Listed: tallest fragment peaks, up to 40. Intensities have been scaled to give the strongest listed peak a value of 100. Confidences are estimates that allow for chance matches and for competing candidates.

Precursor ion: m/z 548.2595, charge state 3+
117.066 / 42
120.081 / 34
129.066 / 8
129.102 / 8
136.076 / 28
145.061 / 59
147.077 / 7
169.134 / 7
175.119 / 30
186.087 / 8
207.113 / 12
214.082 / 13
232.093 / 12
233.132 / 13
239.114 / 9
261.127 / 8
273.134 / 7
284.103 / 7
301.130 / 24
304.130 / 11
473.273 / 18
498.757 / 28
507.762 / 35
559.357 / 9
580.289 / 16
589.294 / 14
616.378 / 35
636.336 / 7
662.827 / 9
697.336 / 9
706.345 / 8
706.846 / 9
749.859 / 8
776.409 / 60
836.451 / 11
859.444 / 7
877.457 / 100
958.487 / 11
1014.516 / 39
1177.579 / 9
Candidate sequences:
* SGSSFYHTC[+57.0215]GGTLIR (99%)
Modified residues: carbamidomethylation on C9
Formula: C70H107N21O23S
Calculated mass: 1641.7569 Da
Matched intensity: 83%
Bond coverage: 10 of 14
Source protein: pancreatic elastase (ELA3, E6ZF37)
Protein positions: 55-69
Organism: Dicentrarchus labrax
Observed mass: 1641.757 Da
Order not fixed by the main ion series: S1-G2, G11-I14
Peak labels:
117.066 / 42 [a2]
120.081 / 34 [immonium F]
129.066 / 8 [n/a]
129.102 / 8 [n/a]
136.076 / 28 [immonium Y]
145.061 / 59 [b2]
147.077 / 7 [n/a]
169.134 / 7 [n/a]
175.119 / 30 [y1]
186.087 / 8 [n/a]
207.113 / 12 [n/a]
214.082 / 13 [b3-H2O]
232.093 / 12 [b3]
233.132 / 13 [n/a]
239.114 / 9 [int HT]
261.127 / 8 [n/a]
273.134 / 7 [int YH-CO]
284.103 / 7 [n/a]
301.130 / 24 [int YH]
304.130 / 11 [n/a]
473.273 / 18 [n/a]
498.757 / 28 [y9-H2O^2]
507.762 / 35 [y9^2]
559.357 / 9 [y5]
580.289 / 16 [y10-H2O^2]
589.294 / 14 [y10^2]
616.378 / 35 [y6]
636.336 / 7 [n/a]
662.827 / 9 [y11^2]
697.336 / 9 [y12-H2O^2]
706.345 / 8 [y12^2]
706.846 / 9 [y12^2 M+1]
749.859 / 8 [y13^2]
776.409 / 60 [y7]
836.451 / 11 [n/a]
859.444 / 7 [y8-H2O]
877.457 / 100 [y8]
958.487 / 11 [n/a]
1014.516 / 39 [y9]
1177.579 / 9 [y10]

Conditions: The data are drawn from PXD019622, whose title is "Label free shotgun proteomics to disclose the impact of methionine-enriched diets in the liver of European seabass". The sample material stems from Dicentrarchus labrax. Sample details: material: liver; time: 85 days of feeding. Proteolytic enzyme: trypsin. Source instrument: Q Exactive.